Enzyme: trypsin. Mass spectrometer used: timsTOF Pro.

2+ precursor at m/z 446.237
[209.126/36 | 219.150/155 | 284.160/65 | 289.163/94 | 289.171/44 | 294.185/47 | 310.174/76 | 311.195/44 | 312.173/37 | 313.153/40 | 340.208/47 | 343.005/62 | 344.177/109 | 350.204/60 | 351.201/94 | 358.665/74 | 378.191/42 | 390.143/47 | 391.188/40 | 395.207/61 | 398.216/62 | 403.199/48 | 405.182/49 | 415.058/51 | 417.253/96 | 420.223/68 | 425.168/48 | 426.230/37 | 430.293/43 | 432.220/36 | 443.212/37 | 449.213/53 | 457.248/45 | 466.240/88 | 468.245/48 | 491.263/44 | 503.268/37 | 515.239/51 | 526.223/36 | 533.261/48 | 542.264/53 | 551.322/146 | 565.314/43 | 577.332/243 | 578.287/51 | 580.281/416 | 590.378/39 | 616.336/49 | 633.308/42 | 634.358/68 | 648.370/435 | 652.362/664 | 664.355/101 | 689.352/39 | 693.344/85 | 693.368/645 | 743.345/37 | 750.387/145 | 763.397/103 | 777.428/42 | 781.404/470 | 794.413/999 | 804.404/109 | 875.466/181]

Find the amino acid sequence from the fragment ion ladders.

A precursor at m/z 446.237 with charge 2+ means a neutral mass of 890.459 Da.

y series read C-terminus first; origin at water plus a proton (19.018):
y? 395.207: +376.189 = a gap of unknown composition
y? 466.240: +71.033 = A
y? 580.281: +114.041 = N
y? 693.368: +113.087 = L/I
y? 794.413: +101.045 = T
The whole peptide (MH+) lies 97.05 above the last y ion, matching P

These steps get as far as PTLNA[376.189], leaving the gaps open. L stands for leucine or isoleucine, which have the same mass.

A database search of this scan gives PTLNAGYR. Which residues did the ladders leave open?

376.189 Da is GYR, whose residues add up to 376.186.
Peptide mass: 890.461 Da (calculated).

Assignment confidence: confident, 99%
Identified fragments:
* 294.185 = b3-H2O
* 395.207 = y3
* 426.230 = b4
* 449.213 = y4-NH3
* 466.240 = y4
* 580.281 = y5
* 693.368 = y6
* 794.413 = y7